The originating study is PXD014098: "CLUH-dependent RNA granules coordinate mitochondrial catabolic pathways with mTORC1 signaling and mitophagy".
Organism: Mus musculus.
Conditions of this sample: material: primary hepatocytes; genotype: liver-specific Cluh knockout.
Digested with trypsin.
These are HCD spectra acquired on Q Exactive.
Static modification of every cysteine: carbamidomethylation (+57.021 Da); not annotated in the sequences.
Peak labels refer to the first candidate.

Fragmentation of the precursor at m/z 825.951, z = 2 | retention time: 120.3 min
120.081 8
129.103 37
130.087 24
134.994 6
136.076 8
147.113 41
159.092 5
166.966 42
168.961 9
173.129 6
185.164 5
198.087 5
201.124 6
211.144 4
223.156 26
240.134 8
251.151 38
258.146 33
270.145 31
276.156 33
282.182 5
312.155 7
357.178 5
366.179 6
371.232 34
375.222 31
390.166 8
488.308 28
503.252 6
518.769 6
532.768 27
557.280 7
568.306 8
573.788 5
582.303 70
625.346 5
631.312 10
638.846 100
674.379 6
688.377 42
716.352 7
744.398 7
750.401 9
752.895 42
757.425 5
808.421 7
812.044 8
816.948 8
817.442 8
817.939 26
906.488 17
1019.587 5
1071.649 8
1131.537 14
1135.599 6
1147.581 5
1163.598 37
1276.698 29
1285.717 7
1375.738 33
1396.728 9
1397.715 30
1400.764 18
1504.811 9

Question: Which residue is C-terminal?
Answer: Lysine, i.e. K.

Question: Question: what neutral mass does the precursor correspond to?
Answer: A neutral mass of 1649.887 Da follows from (m/z − 1.00728) × 2.

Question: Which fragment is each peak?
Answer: [(147.113, "y1 +K"), (276.156, "y2 +E"), (375.222, "y3 +V"), (488.308, "y4 +L"), (1285.717, "y10"), (1400.764, "y11 +D"), (757.425, "y12^2+ +L"), (251.151, "b2 +HL"), (366.179, "b3 +D"), (532.768, "b8^2+"), (1163.598, "b9 +V"), (582.303, "b9^2+"), (1276.698, "b10 +L"), (638.846, "b10^2+"), (1375.738, "b11 +V"), (688.377, "b11^2+"), (1504.811, "b12 +E"), (752.895, "b12^2+"), (129.103, "y1-H2O"), (130.087, "y1-NH3"), (258.146, "y2-H2O"), (573.788, "b9-NH3^2+"), (744.398, "b12-NH3^2+"), (223.156, "a2"), (1135.599, "a9"), (816.948, "prec-H2O^2+"), (817.442, "prec-NH3^2+"), (159.092, "W immonium")]

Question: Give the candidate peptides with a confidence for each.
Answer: HLDLERNWVLVEK (secure)

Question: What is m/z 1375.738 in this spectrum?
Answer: m/z 1375.738 is b11: the first 11 residues (HLDLERNWVLV), charge 1+.

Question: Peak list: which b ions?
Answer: b2, b3, b8, b9, b10, b11 and b12.